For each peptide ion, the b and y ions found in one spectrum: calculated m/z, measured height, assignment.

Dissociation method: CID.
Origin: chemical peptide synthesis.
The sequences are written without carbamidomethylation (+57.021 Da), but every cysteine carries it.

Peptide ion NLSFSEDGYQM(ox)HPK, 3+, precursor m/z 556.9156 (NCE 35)
(191.12,0.01) <y3++>
(228.13,0.06) <b2+>
(244.17,0.01) <y2+>
(315.17,0.01) <b3+>
(328.66,0.01) <y5++>
(381.22,0.01) <y3+>
(410.19,0.01) <y6++>
(438.71,0.02) <y7++>
(462.23,0.01) <b4+>
(496.22,0.01) <y8++>
(528.26,0.01) <y4+>
(549.27,0.01) <b5+>
(604.26,0.05) <y10++>
(656.32,0.01) <y5+>
(677.79,0.17) <y11++>
(678.31,0.17) <b6+>
(713.29,0.01) <b12++>
(721.31,1.00) <y12++>
(761.82,0.01) <b13++>
(777.85,0.01) <y13++>
(793.34,0.01) <b7+>
(819.38,0.01) <y6+>
(850.36,0.01) <b8+>
(876.40,0.01) <y7+>
(991.43,0.01) <y8+>
(1013.42,0.01) <b9+>
(1120.47,0.01) <y9+>
(1207.50,0.01) <y10+>

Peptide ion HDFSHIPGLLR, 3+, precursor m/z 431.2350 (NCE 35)
(127.05,0.01) <b2++>
(175.12,0.01) <y1+>
(201.15,0.01) <y3++>
(229.66,0.01) <y4++>
(244.10,0.01) <b4++>
(253.09,0.02) <b2+>
(278.18,0.47) <y5++>
(288.20,0.02) <y2+>
(312.63,0.42) <b5++>
(334.73,0.05) <y6++>
(369.17,0.76) <b6++>
(400.16,0.01) <b3+>
(401.29,0.04) <y3+>
(403.26,0.05) <y7++>
(417.70,0.02) <b7++>
(446.77,0.04) <y8++>
(458.31,0.05) <y4+>
(487.19,0.01) <b4+>
(502.75,0.01) <b9++>
(520.31,0.07) <y9++>
(555.36,1.00) <y5+>
(559.29,0.01) <b10++>
(577.82,0.04) <y10++>
(624.25,0.35) <b5+>
(668.45,0.02) <y6+>
(737.34,0.15) <b6+>
(805.50,0.01) <y7+>
(892.54,0.01) <y8+>
(1039.60,0.01) <y9+>

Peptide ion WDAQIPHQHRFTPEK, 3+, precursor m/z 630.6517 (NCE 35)
(187.11,0.01) <y3++>
(276.16,0.01) <y2+>
(302.11,0.12) <b2+>
(311.17,0.01) <y5++>
(373.15,0.11) <b3+>
(373.21,0.11) <y3+>
(389.22,0.01) <y6++>
(457.75,0.04) <y7++>
(474.26,0.01) <y4+>
(501.21,0.13) <b4+>
(521.78,0.04) <y8++>
(557.26,0.02) <b9++>
(590.30,0.10) <y9++>
(614.29,0.22) <b5+>
(635.32,0.01) <b10++>
(638.83,0.38) <y10++>
(695.37,0.39) <y11++>
(708.85,0.01) <b11++>
(711.35,0.01) <b6+>
(759.37,0.22) <b12++>
(759.40,0.22) <y12++>
(777.43,0.03) <y6+>
(794.92,1.00) <y13++>
(807.90,0.02) <b13++>
(848.40,0.01) <b7+>
(852.43,0.37) <y14++>
(872.42,0.27) <b14++>
(914.48,0.03) <y7+>
(976.46,0.01) <b8+>
(1042.54,0.03) <y8+>
(1113.52,0.01) <b9+>
(1179.60,0.01) <y9+>
(1276.65,0.01) <y10+>

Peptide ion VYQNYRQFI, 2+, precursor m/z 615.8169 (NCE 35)
(263.14,0.13) <b2+>
(279.17,0.14) <y2+>
(282.17,0.01) <y4++>
(363.70,0.01) <y5++>
(391.20,0.12) <b3+>
(407.23,0.04) <y3+>
(412.71,0.02) <b6++>
(420.72,0.01) <y6++>
(476.74,0.18) <b7++>
(484.75,0.48) <y7++>
(505.24,0.07) <b4+>
(550.27,1.00) <b8++>
(563.33,0.25) <y4+>
(566.28,0.15) <y8++>
(668.30,0.08) <b5+>
(726.39,0.14) <y5+>
(824.40,0.15) <b6+>
(840.44,0.40) <y6+>
(952.46,0.27) <b7+>
(968.49,0.32) <y7+>
(1099.53,0.07) <b8+>
(1131.56,0.02) <y8+>

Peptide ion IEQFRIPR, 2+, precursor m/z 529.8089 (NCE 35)
(175.12,0.08) <y1+>
(243.13,0.08) <b2+>
(271.18,0.02) <y4++>
(272.17,0.24) <y2+>
(337.68,0.01) <b5++>
(344.72,0.03) <y5++>
(371.19,0.08) <b3+>
(385.26,0.16) <y3+>
(394.23,0.01) <b6++>
(408.75,1.00) <y6++>
(473.27,0.10) <y7++>
(518.26,0.02) <b4+>
(541.36,0.02) <y4+>
(674.36,0.19) <b5+>
(688.43,0.03) <y5+>
(787.45,0.17) <b6+>
(816.48,0.03) <y6+>
(884.50,0.06) <b7+>
(945.53,0.01) <y7+>

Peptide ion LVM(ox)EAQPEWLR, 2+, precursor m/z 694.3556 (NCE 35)
(213.16,0.02) <b2+>
(288.20,0.12) <y2+>
(360.20,0.09) <b3+>
(450.24,0.01) <y7++>
(474.28,0.16) <y3+>
(489.24,0.11) <b4+>
(560.27,0.44) <b5+>
(588.28,0.73) <y9++>
(603.32,0.03) <y4+>
(637.81,0.06) <y10++>
(688.33,0.02) <b6+>
(700.38,1.00) <y5+>
(785.39,0.02) <b7+>
(828.44,0.52) <y6+>
(899.47,0.22) <y7+>
(914.43,0.05) <b8+>
(1028.52,0.20) <y8+>
(1100.51,0.14) <b9+>
(1175.55,0.09) <y9+>
(1213.59,0.06) <b10+>
(1274.62,0.01) <y10+>

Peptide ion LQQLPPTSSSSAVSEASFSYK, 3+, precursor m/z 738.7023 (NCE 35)
(242.15,0.11) <b2+>
(310.18,0.07) <y2+>
(316.16,0.01) <y5++>
(370.21,0.27) <b3+>
(397.21,0.19) <y3+>
(416.20,0.01) <y7++>
(483.29,0.84) <b4+>
(509.25,0.08) <y9++>
(544.28,0.21) <y4+>
(580.35,0.09) <b5+>
(588.28,0.04) <y11++>
(631.31,0.46) <y5+>
(631.80,0.46) <y12++>
(677.40,0.08) <b6+>
(702.35,0.60) <y6+>
(718.83,0.14) <y14++>
(769.35,0.03) <y15++>
(778.45,0.18) <b7+>
(817.88,0.18) <y16++>
(831.39,0.32) <y7+>
(865.48,0.10) <b8+>
(918.42,1.00) <y8+>
(922.95,0.16) <y18++>
(952.51,0.07) <b9+>
(986.98,0.51) <y19++>
(1017.49,0.34) <y9+>
(1039.54,0.04) <b10+>
(1051.01,0.05) <y20++>
(1088.53,0.10) <y10+>
(1126.57,0.05) <b11+>
(1175.56,0.07) <y11+>
(1197.61,0.05) <b12+>
(1262.59,0.03) <y12+>
(1349.62,0.01) <y13+>
(1436.65,0.01) <y14+>

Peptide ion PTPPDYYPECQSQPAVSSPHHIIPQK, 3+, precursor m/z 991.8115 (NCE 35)
(296.16,0.02) <b3+>
(368.23,0.02) <y6++>
(372.22,0.65) <y3+>
(393.21,0.02) <b4+>
(485.29,0.38) <y8++>
(485.31,0.38) <y4+>
(508.24,0.17) <b5+>
(572.32,0.11) <y10++>
(598.39,0.13) <y5+>
(671.30,0.13) <b6+>
(705.90,0.19) <y13++>
(735.45,0.06) <y6+>
(813.44,0.10) <y15++>
(834.37,0.47) <b7+>
(872.51,0.08) <y7+>
(877.47,0.18) <y16++>
(931.42,0.08) <b8+>
(957.49,0.20) <y17++>
(969.56,0.32) <y8+>
(1056.59,0.14) <y9+>
(1060.46,0.11) <b9+>
(1070.53,1.00) <y19++>
(1119.99,0.09) <b20++>
(1143.63,0.36) <y10+>
(1152.07,0.65) <y20++>
(1188.52,0.06) <b21++>
(1220.49,0.04) <b10+>
(1233.60,0.78) <y21++>
(1242.70,0.11) <y11+>
(1245.06,0.40) <b22++>
(1291.11,0.09) <y22++>
(1313.73,0.05) <y12+>
(1339.64,0.61) <y23++>
(1348.55,0.10) <b11+>
(1350.13,0.02) <b24++>
(1388.16,0.48) <y24++>
(1410.79,0.18) <y13+>
(1414.16,0.06) <b25++>
(1563.64,0.25) <b13+>
(1625.88,0.02) <y15+>
(1731.73,0.04) <b15+>

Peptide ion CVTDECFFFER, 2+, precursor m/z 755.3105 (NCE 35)
(260.11,0.14) <b2+>
(304.16,0.11) <y2+>
(361.15,0.11) <b3+>
(373.19,0.02) <y5++>
(451.23,0.52) <y3+>
(453.20,0.02) <y6++>
(476.18,0.11) <b4+>
(517.72,0.01) <y7++>
(598.30,0.35) <y4+>
(605.22,0.15) <b5+>
(625.76,0.10) <y9++>
(675.30,0.03) <y10++>
(745.37,0.22) <y5+>
(765.25,0.03) <b6+>
(905.40,0.34) <y6+>
(912.32,0.13) <b7+>
(1034.44,0.21) <y7+>
(1059.39,0.19) <b8+>
(1149.47,0.27) <y8+>
(1206.46,0.10) <b9+>
(1250.51,1.00) <y9+>
(1335.50,0.09) <b10+>
(1349.58,0.01) <y10+>

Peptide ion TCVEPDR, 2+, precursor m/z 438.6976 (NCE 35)
(175.12,0.08) <y1+>
(262.09,0.45) <b2+>
(290.15,0.01) <y2+>
(308.16,0.01) <y5++>
(361.15,0.19) <b3+>
(387.20,0.26) <y3+>
(388.17,0.19) <y6++>
(490.20,0.17) <b4+>
(516.24,0.38) <y4+>
(587.25,0.01) <b5+>
(615.31,1.00) <y5+>
(702.28,0.05) <b6+>
(775.34,0.01) <y6+>

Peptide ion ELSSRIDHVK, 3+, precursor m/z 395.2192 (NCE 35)
(147.11,0.05) <y1+>
(192.12,0.09) <y3++>
(243.13,0.04) <b2+>
(246.18,0.04) <y2+>
(249.64,0.02) <y4++>
(287.15,0.01) <b5++>
(306.18,0.02) <y5++>
(330.17,0.01) <b3+>
(343.70,0.01) <b6++>
(383.24,1.00) <y3+>
(384.23,0.13) <y6++>
(401.21,0.01) <b7++>
(417.20,0.01) <b4+>
(427.75,0.24) <y7++>
(471.26,0.95) <y8++>
(498.27,0.08) <y4+>
(519.27,0.11) <b9++>
(573.30,0.01) <b5+>
(611.35,0.04) <y5+>

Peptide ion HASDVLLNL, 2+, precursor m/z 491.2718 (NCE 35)
(209.10,0.01) <b2+>
(246.14,0.49) <y2+>
(296.14,0.03) <b3+>
(312.16,0.04) <b6++>
(359.23,0.19) <y3+>
(368.70,0.81) <b7++>
(411.16,0.01) <b4+>
(425.72,0.36) <b8++>
(472.31,0.08) <y4+>
(510.23,0.14) <b5+>
(571.38,0.01) <y5+>
(623.31,0.72) <b6+>
(686.41,0.01) <y6+>
(736.40,1.00) <b7+>
(773.44,0.01) <y7+>
(844.48,0.01) <y8+>
(850.44,0.20) <b8+>